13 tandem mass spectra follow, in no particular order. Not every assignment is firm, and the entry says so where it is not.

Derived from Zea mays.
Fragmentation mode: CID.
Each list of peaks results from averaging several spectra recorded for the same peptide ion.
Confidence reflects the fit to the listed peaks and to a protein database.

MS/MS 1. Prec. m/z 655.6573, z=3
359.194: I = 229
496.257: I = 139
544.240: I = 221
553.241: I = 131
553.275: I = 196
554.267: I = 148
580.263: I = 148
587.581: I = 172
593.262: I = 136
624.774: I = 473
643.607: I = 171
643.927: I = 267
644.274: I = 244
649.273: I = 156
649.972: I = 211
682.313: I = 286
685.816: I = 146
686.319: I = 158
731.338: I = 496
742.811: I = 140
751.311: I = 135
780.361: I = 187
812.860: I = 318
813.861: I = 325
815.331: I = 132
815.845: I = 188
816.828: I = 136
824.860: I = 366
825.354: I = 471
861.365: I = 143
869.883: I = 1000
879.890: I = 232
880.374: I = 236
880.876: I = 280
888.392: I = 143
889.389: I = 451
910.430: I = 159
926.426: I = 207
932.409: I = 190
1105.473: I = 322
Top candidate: LLNYNVHSNDIEGHPSR
Assignment confidence: confident
Theoretical neutral mass: 1963.9500 Da; Residues whose order the peaks leave open: N5-V6, H7-N9, D10-I11, P15-R17
Annotation:
359.194: y(3)
496.257: y(4)
553.275: y(5)
682.313: y(6)
910.430: y(8)
624.774: y(11)++
731.338: y(13)++
812.860: y(14)++
869.883: y(15)++
580.263: y(15)+++
926.426: y(16)++
861.365: y(15)-NH3++
649.972: prec-NH3+++

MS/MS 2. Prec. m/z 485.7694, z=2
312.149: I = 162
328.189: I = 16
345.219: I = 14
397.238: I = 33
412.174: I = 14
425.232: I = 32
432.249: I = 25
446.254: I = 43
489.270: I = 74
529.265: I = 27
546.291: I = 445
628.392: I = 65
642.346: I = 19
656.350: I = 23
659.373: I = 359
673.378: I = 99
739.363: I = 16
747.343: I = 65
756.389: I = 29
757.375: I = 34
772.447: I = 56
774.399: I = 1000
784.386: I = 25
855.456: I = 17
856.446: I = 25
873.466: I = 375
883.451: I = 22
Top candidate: PVDLGGSLGR
Assignment confidence: confident
Theoretical neutral mass: 969.5243 Da; Residues whose order the peaks leave open: L8-R10
Annotation:
345.219: y(3)
432.249: y(4)
489.270: y(5)
546.291: y(6)
659.373: y(7)
774.399: y(8)
873.466: y(9)
312.149: b(3)
425.232: b(4)
328.189: y(3)-NH3
529.265: y(6)-NH3
642.346: y(7)-NH3
756.389: y(8)-H2O
757.375: y(8)-NH3
855.456: y(9)-H2O
856.446: y(9)-NH3
397.238: a(4)

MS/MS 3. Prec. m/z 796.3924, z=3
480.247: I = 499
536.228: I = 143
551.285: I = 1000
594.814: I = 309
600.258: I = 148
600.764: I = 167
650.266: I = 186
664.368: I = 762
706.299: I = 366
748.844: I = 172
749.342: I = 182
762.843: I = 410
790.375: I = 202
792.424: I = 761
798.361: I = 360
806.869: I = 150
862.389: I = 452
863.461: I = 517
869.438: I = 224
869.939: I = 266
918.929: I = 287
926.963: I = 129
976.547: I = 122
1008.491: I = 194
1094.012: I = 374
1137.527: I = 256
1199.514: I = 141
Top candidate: LSGDYNPLHSDPDIAQLAGFTR
Assignment confidence: confident
Theoretical neutral mass: 2386.1553 Da; Residues whose order the peaks leave open: G3-Y5, P7-D11, P12-D13, G19-R22
Annotation:
480.247: y(4)
551.285: y(5)
664.368: y(6)
792.424: y(7)
863.461: y(8)
976.547: y(9)
594.814: y(11)++
869.438: y(16)++
1094.012: y(20)++
1137.527: y(21)++
536.228: b(5)
650.266: b(6)
1199.514: b(11)
600.258: b(11)++
706.299: b(13)++
762.843: b(14)++
798.361: b(15)++
862.389: b(16)++
918.929: b(17)++
790.375: prec-H2O+++
600.764: b(11)++ 13C
869.939: y(16)++ 13C

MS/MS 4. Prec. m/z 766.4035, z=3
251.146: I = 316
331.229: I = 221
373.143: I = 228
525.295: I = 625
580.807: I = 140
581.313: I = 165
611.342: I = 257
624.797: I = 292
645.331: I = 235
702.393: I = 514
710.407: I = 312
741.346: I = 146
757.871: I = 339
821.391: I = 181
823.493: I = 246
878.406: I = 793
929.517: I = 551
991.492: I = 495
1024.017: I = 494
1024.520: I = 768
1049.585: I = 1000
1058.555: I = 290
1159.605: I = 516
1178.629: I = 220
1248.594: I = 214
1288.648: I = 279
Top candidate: LHPINDMGIQEPELVDLVHK
Assignment confidence: probable
Theoretical neutral mass: 2296.1886 Da; Residues whose order the peaks leave open: L1-H2, P3-M7, P12-E13, D16-K20
Annotation:
611.342: y(5)
710.407: y(6)
823.493: y(7)
1049.585: y(9)
525.295: y(9)++
1178.629: y(10)
1024.017: y(18)++
251.146: b(2)
821.391: b(7)
878.406: b(8)
991.492: b(9)
1248.594: b(11)
624.797: b(11)++
580.807: y(10)-H2O++
645.331: y(11)-NH3++
581.313: y(10)-H2O++ 13C
1024.520: y(18)++ 13C

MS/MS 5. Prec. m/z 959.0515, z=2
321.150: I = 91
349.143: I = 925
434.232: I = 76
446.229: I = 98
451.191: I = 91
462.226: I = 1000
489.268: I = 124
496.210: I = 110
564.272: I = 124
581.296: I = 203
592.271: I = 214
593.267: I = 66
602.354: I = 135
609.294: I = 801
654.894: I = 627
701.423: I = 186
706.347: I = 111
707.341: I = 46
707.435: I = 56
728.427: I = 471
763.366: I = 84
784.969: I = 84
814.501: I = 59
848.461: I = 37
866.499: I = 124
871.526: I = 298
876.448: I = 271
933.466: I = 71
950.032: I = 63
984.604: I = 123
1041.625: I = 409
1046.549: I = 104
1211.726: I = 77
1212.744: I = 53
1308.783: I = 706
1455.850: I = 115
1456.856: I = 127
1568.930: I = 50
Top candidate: NAYIFPGLGLGLVISGAVR
Assignment confidence: confident
Theoretical neutral mass: 1916.0884 Da; Residues whose order the peaks leave open: N1-A2, S15-R19
Annotation:
489.268: y(5)
602.354: y(6)
701.423: y(7)
814.501: y(8)
871.526: y(9)
984.604: y(10)
1041.625: y(11)
1211.726: y(13)
1308.783: y(14)
654.894: y(14)++
1455.850: y(15)
728.427: y(15)++
1568.930: y(16)
784.969: y(16)++
866.499: y(17)++
349.143: b(3)
462.226: b(4)
609.294: b(5)
706.347: b(6)
763.366: b(7)
876.448: b(8)
933.466: b(9)
1046.549: b(10)
592.271: b(5)-NH3
321.150: a(3)
434.232: a(4)
581.296: a(5)
848.461: a(8)
950.032: prec-H2O++
593.267: b(5)-NH3 13C
707.341: b(6) 13C
1212.744: y(13) 13C
1456.856: y(15) 13C

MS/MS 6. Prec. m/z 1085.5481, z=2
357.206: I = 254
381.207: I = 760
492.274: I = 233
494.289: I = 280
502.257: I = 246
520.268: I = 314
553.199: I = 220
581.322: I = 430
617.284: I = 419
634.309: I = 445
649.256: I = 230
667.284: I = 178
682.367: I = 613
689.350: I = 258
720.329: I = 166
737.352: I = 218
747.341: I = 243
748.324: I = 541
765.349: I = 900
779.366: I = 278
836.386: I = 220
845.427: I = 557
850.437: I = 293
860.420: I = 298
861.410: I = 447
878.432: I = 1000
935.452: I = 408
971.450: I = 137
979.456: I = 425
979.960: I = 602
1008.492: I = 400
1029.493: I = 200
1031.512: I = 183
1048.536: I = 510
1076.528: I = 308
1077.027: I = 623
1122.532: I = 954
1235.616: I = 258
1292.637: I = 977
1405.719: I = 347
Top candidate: LVGSYNMLGINYYTSIFSK
Assignment confidence: confident
Theoretical neutral mass: 2169.0816 Da; Residues whose order the peaks leave open: L1-V2, G3-S4, F17-K19
Annotation:
381.207: y(3)
494.289: y(4)
581.322: y(5)
682.367: y(6)
845.427: y(7)
1008.492: y(8)
1122.532: y(9)
1235.616: y(10)
1292.637: y(11)
1405.719: y(12)
979.456: y(17)++
357.206: b(4)
520.268: b(5)
634.309: b(6)
765.349: b(7)
878.432: b(8)
935.452: b(9)
1048.536: b(10)
502.257: b(5)-H2O
617.284: b(6)-NH3
747.341: b(7)-H2O
748.324: b(7)-NH3
860.420: b(8)-H2O
861.410: b(8)-NH3
1031.512: b(10)-NH3
492.274: a(5)
737.352: a(7)
850.437: a(8)
1076.528: prec-H2O++
1077.027: prec-NH3++
979.960: y(17)++ 13C

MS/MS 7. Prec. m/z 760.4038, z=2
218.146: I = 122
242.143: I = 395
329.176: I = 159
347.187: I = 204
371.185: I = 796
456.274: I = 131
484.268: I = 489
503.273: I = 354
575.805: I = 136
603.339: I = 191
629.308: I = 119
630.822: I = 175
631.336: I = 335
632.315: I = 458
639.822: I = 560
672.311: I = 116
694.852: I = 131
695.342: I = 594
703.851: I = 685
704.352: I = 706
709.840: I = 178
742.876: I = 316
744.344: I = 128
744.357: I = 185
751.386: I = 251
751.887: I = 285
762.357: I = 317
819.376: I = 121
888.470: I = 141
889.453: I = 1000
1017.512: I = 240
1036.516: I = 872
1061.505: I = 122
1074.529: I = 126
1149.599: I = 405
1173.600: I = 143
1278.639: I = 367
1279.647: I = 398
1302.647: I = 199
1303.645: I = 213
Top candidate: LQELFKEEGVEAK
Assignment confidence: confident
Theoretical neutral mass: 1518.7930 Da; Residues whose order the peaks leave open: K6-E7, A12-K13
Annotation:
218.146: y(2)
347.187: y(3)
503.273: y(5)
632.315: y(6)
889.453: y(8)
1036.516: y(9)
1149.599: y(10)
1278.639: y(11)
639.822: y(11)++
703.851: y(12)++
242.143: b(2)
371.185: b(3)
484.268: b(4)
631.336: b(5)
888.470: b(7)
1017.512: b(8)
1074.529: b(9)
1173.600: b(10)
1302.647: b(11)
329.176: y(3)-H2O
630.822: y(11)-H2O++
694.852: y(12)-H2O++
695.342: y(12)-NH3++
456.274: a(4)
603.339: a(5)
751.386: prec-H2O++
751.887: prec-NH3++
704.352: y(12)++ 13C
1279.647: y(11) 13C
1303.645: b(11) 13C

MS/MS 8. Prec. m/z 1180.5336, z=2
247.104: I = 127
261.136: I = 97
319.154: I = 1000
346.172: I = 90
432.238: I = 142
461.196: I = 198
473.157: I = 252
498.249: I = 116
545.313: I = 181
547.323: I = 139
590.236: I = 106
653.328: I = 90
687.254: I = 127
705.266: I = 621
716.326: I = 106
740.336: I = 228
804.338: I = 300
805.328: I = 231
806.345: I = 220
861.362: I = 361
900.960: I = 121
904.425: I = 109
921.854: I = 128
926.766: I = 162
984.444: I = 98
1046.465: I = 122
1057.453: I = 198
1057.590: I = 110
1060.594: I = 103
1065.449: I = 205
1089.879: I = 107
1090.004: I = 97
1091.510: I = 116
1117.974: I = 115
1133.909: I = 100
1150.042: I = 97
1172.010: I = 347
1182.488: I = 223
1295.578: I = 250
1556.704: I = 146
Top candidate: M(ox)VVDEDVGGFGFTSDNELIN(deam)GK
Assignment confidence: confident
Theoretical neutral mass: 2359.0526 Da; Residues whose order the peaks leave open: M1-V2, G9-F10, G11-F12, T13-E17, N20-K22
Annotation:
319.154: y(3)
432.238: y(4)
545.313: y(5)
1091.510: y(10)
1295.578: y(12)
1556.704: y(15)
1057.453: y(20)++
247.104: b(2)
346.172: b(3)
461.196: b(4)
590.236: b(5)
705.266: b(6)
804.338: b(7)
861.362: b(8)
1065.449: b(10)
687.254: b(6)-H2O
740.336: b(7)-CH4SO
1172.010: prec-NH3++
805.328: b(7) 13C

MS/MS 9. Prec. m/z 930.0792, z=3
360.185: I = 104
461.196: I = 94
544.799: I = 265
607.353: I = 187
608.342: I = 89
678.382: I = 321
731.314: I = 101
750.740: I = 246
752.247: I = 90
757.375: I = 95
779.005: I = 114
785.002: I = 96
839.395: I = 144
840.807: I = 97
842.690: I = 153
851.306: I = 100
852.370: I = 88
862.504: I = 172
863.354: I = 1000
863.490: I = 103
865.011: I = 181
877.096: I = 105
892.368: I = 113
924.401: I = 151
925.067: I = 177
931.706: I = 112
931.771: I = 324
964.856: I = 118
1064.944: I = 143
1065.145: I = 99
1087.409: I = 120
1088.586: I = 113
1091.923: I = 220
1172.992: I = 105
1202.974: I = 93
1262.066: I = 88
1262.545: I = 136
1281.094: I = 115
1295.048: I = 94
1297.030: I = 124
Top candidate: LSPFTDYM(ox)DC(cam)HDSDPEALAGYLVR
Assignment confidence: possible
Annotation:
607.353: y(5)
678.382: y(6)
862.504: y(8)
1088.586: y(10)
544.799: y(10)++
863.354: y(22)+++
892.368: y(23)+++
924.401: prec-NH3+++

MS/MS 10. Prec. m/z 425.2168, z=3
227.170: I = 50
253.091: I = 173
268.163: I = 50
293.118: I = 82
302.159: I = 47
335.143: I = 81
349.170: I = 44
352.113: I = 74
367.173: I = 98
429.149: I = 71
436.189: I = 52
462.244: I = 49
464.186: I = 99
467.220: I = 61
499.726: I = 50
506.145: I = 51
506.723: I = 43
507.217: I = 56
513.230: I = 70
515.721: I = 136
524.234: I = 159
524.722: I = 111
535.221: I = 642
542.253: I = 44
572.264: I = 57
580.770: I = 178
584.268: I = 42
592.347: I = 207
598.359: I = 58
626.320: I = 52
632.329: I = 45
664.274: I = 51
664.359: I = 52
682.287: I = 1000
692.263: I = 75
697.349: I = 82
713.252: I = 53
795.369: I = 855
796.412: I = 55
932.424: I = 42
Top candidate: LLDHLFAEC(cam)R
Assignment confidence: confident
Theoretical neutral mass: 1272.6285 Da; Residues whose order the peaks leave open: C9-R10
Annotation:
335.143: y(2)
464.186: y(3)
535.221: y(4)
682.287: y(5)
795.369: y(6)
932.424: y(7)
524.234: y(8)++
580.770: y(9)++
227.170: b(2)
664.274: y(5)-H2O
515.721: y(8)-NH3++
572.264: y(9)-NH3++
253.091: int(DH)
513.230: int(DHLF)

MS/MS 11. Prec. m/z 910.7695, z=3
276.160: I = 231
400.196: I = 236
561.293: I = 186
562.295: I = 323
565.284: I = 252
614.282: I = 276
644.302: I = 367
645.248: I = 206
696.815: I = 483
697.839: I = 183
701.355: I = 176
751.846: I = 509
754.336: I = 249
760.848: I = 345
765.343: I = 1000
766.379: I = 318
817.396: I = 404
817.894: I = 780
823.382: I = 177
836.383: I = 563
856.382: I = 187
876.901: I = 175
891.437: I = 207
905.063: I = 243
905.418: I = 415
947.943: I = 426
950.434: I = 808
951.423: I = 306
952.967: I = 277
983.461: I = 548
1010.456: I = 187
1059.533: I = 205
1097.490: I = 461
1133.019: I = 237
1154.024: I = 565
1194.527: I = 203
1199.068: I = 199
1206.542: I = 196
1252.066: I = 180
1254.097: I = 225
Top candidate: NVWDVVGHDPSVSQLFNAGM(ox)VADTR
Assignment confidence: probable
Theoretical neutral mass: 2729.2868 Da; Residues whose order the peaks leave open: N1-W3, D4-V5, V6-S11, V12-S13, G19-M20, V21-D23, T24-R25
Annotation:
276.160: y(2)
561.293: y(5)
765.343: y(7)
836.383: y(8)
950.434: y(9)
1097.490: y(10)
400.196: b(3)
614.282: b(5)
1206.542: b(11)
696.815: b(13)++
760.848: b(14)++
817.396: b(15)++
947.943: b(17)++
983.461: b(18)++
701.355: y(7)-CH4SO
644.302: b(12)-H2O++
751.846: b(14)-H2O++
905.063: prec-NH3+++
817.894: b(15)++ 13C
951.423: y(9) 13C

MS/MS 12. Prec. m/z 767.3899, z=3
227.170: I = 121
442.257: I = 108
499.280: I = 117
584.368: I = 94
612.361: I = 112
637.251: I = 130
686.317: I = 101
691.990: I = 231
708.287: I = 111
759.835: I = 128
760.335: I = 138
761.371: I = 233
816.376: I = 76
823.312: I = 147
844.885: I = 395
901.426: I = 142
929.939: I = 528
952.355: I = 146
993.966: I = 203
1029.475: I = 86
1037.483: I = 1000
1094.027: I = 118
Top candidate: LLSQGLGLRPEALEDASC(cam)ADGK
Assignment confidence: confident
Theoretical neutral mass: 2299.1478 Da; Residues whose order the peaks leave open: R9-L13, S17-K22
Annotation:
637.251: y(6)
708.287: y(7)
823.312: y(8)
952.355: y(9)
759.835: y(14)++
816.376: y(15)++
844.885: y(16)++
901.426: y(17)++
929.939: y(18)++
993.966: y(19)++
1037.483: y(20)++
691.990: y(20)+++
1094.027: y(21)++
227.170: b(2)
442.257: b(4)
499.280: b(5)
612.361: b(6)
584.368: a(6)
761.371: prec-H2O+++
760.335: y(14)++ 13C

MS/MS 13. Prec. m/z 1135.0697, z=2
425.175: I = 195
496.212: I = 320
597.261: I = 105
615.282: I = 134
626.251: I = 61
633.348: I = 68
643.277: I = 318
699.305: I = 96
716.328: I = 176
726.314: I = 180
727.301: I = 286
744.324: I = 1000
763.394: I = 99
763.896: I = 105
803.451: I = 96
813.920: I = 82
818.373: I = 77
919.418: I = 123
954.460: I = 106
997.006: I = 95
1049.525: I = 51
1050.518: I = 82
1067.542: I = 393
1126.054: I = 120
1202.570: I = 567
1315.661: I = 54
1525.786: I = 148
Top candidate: NYFAFTPLLPSVTC(cam)GTVEPR
Assignment confidence: probable
Theoretical neutral mass: 2268.1249 Da; Residues whose order the peaks leave open: N1-F3, P7-L8, P10-V12, C14-R20
Annotation:
818.373: y(7)
919.418: y(8)
1202.570: y(11)
1315.661: y(12)
1525.786: y(14)
763.394: y(14)++
813.920: y(15)++
425.175: b(3)
496.212: b(4)
643.277: b(5)
744.324: b(6)
954.460: b(8)
1067.542: b(9)
626.251: b(5)-NH3
726.314: b(6)-H2O
727.301: b(6)-NH3
1049.525: b(9)-H2O
1050.518: b(9)-NH3
615.282: a(5)
716.328: a(6)
1126.054: prec-H2O++
763.896: y(14)++ 13C